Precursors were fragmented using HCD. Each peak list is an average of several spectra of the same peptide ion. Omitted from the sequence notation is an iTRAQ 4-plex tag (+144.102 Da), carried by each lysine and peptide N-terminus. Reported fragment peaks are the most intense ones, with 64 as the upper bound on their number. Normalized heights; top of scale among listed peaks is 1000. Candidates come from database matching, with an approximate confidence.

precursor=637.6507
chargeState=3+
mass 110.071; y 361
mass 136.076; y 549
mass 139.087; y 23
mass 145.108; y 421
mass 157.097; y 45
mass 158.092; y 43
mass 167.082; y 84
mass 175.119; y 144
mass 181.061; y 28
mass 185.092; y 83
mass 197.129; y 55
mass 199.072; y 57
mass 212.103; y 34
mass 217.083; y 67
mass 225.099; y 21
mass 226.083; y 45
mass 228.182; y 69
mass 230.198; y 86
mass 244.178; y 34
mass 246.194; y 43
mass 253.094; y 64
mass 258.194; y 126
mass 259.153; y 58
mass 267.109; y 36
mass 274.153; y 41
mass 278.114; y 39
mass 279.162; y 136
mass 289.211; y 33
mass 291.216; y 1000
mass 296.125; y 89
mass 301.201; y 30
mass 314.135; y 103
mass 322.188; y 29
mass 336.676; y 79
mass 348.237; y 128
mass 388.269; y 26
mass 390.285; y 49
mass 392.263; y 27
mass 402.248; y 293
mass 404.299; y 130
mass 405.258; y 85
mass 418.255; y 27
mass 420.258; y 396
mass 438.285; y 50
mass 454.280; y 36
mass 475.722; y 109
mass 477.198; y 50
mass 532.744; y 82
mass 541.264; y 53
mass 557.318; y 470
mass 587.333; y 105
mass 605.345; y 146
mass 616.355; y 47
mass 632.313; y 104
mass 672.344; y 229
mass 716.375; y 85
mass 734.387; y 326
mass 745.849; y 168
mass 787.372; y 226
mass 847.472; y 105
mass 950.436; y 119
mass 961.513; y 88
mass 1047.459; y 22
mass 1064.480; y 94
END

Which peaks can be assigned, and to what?
y1 +K at 291.216; y2 +E at 420.258; y3 +H at 557.318; y3^2+ at 279.162; y4 +D at 672.344; y4^2+ at 336.676; y5 +D at 787.372; y6 +Y at 950.436; y6^2+ at 475.722; y7 +N at 1064.480; y7^2+ at 532.744; y11^2+ at 745.849; b1 +I at 258.194; b4 +YPS at 605.345; b5 +E at 734.387; b6 +L at 847.472; b7 +N at 961.513; y2-H2O at 402.248; y7-NH3 at 1047.459; b4-H2O at 587.333; b5-H2O at 716.375; a1 at 230.198; int. PS-CO at 157.097; int. PS-H2O at 167.082; int. PS at 185.092; int. SE-H2O at 199.072; int. SE at 217.083; int. DH-CO at 225.099; int. DH at 253.094; int. HE at 267.109; int. NY at 278.114; int. PSE-H2O at 296.125; int. PSE at 314.135; int. YPSE at 477.198; int. PSELN at 541.264; immonium H at 110.071; immonium Y at 136.076; whole tag at 145.108

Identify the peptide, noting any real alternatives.
IYPSELNYDDHEK
Assignment confidence: 99%
Other possibilities: none close

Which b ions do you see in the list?
b1, b4, b5, b6 and b7.